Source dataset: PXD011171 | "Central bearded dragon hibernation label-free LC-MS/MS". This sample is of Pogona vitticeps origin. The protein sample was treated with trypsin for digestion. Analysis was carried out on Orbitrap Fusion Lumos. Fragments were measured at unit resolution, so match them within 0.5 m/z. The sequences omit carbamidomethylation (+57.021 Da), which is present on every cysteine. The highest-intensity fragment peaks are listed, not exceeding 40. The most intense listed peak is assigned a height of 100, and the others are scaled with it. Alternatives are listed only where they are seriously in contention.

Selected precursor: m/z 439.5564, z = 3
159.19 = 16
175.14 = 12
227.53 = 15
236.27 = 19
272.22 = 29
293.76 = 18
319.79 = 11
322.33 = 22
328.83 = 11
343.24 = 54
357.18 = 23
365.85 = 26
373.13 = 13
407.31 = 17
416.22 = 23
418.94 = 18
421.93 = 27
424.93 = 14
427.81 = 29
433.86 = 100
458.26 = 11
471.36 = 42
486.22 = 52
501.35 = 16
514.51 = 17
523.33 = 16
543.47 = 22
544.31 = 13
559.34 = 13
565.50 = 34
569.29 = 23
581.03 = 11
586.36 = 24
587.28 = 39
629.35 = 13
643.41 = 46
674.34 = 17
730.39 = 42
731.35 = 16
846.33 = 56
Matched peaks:
175.14  y1
272.22  y2
343.24  y3
471.36  y4
236.27  y4 2+
586.36  y5
293.76  y5 2+
643.41  y6
322.33  y6 2+
730.39  y7
365.85  y7 2+
416.22  y8 2+
581.03  y11 2+
357.18  b3
486.22  b4
587.28  b5
674.34  b6
846.33  b8
523.33  b10 2+
328.83  b6-H2O 2+
514.51  b10-H2O 2+
458.26  a4
559.34  a5
569.29  b5-H2O or y5-NH3
433.86  p-H2O 3+
Candidate sequences:
- RAEETSGDKAPR [99%]
Calculated monoisotopic mass: 1315.6480 Da | Explained intensity: 73% | Backbone bonds with an ion: 10 of 11 | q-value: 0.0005 | Source protein: Protein PRRC2A (PRRC2A, A0ABM5FIB8) | Protein positions: 980-991 | Protein's organism: Pogona vitticeps | Measured neutral mass: 1315.647 Da | Order not fixed by the main ion series: A2-E3